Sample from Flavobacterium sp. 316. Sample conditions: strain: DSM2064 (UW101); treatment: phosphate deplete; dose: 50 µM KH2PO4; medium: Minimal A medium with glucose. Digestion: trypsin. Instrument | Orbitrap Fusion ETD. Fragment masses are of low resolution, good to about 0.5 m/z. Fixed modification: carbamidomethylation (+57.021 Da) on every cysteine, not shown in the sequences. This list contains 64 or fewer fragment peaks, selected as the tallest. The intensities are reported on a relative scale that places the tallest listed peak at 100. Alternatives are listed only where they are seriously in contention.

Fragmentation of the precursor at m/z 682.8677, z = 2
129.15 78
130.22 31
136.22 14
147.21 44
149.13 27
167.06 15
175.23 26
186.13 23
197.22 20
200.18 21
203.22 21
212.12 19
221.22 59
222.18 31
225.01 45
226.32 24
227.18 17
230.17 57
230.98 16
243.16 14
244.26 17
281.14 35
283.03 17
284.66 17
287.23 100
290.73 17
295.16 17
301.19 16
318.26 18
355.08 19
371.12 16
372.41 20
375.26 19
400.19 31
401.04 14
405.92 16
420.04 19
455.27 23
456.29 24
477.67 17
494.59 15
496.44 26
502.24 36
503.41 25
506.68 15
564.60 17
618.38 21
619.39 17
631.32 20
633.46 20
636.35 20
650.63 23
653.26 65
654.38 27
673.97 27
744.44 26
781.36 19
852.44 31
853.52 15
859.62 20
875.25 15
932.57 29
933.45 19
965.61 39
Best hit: DNGLLAKPTHGNK (0.99)
Monoisotopic mass: 1363.7208 Da
Precursor mass error: +0.0 ppm
Bonds covered: 9 of 12
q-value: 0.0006
Measured neutral mass: 1363.721 Da
Labelled peaks: 287.23 (b3); 129.15 (y1-H2O); 653.26 (y6); 230.17 (b2); 147.21 (y1); 965.61 (y9); 400.19 (b4); 852.44 (y8); 673.97 (precursor-H2O++); 654.38 (y6 M+1); 455.27 (y4); 636.35 (y6-NH3); 781.36 (y7); 212.12 (b2-H2O); 318.26 (y3); 301.19 (y3-NH3); 853.52 (y8 M+1); 243.16 (y2-H2O)